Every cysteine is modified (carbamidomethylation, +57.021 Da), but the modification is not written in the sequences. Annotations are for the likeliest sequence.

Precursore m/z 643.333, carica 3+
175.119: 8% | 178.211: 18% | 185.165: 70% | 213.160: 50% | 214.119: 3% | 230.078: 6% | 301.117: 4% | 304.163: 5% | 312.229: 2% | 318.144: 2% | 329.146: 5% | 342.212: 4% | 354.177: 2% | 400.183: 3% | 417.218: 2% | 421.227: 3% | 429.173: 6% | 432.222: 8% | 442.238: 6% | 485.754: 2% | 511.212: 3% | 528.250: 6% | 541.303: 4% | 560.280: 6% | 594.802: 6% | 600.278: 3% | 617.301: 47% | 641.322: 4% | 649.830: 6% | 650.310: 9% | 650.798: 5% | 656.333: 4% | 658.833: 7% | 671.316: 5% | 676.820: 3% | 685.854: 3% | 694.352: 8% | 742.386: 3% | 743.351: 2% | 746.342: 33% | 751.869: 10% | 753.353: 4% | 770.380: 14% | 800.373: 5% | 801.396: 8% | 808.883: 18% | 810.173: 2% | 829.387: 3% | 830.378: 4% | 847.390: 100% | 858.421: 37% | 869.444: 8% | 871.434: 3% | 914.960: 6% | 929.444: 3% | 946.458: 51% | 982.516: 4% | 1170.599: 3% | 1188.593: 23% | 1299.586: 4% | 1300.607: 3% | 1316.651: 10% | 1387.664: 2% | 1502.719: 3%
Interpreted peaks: y1 +R (175.119), y2 +E (304.163), y3 +Q (432.222), y4 +Q (560.280), y5 +G (617.301), y6 +E (746.342), y7 +T (847.390), y8 +V (946.458), y9 +K[+114.0429] (1188.593), y9++ (594.802), y10 +Q (1316.651), y10++ (658.833), y11++ +A (694.352), y12 +D (1502.719), y12++ (751.869), y13++ +N (808.883), y14++ +V (858.421), y15++ +L (914.960), b2 +VL (213.160), b3 +V (312.229), b5 +ND (541.303), y5-NH3 (600.278), y7-H2O (829.387), y8-NH3 (929.444), y9-H2O (1170.599), y10-H2O++ (649.830), y10-NH3++ (650.310), y12-NH3++ (743.351), y13-NH3++ (800.373), a2 (185.165), internal-VN (214.119), internal-ND (230.078), internal-NDA (301.117), internal-VND (329.146), internal-K[+114.0429]V (342.212), internal-VNDA (400.183), internal-NDAQ (429.173), internal-AQK[+114.0429] (442.238)
Interpretation: VLVNDAQK[+114.0429]VTEGQQER 99%
Modifications: a diglycine remnant of ubiquitin on K8
Formula: C79H134N26O30
Calculated mass: 1926.9759 Da
Intensity explained: 83%
Cleavages seen: 15 of 15
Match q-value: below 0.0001
Protein match: Transcription intermediary factor 1-beta (TRIM28, Q13263)
Protein positions: 312-327
Taxon: Homo sapiens
Observed mass: 1926.977 Da
Order taken from the database: none

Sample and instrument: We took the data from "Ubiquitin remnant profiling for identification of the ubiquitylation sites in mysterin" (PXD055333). Sample origin: Homo sapiens. Experimental condition: strain: HEK293T; material: cells; extract: K-ε-GG ubiquitin remnant peptide enrichment. Protein digestion was performed with trypsin. MS/MS on Orbitrap Fusion Lumos, fragmentation by HCD.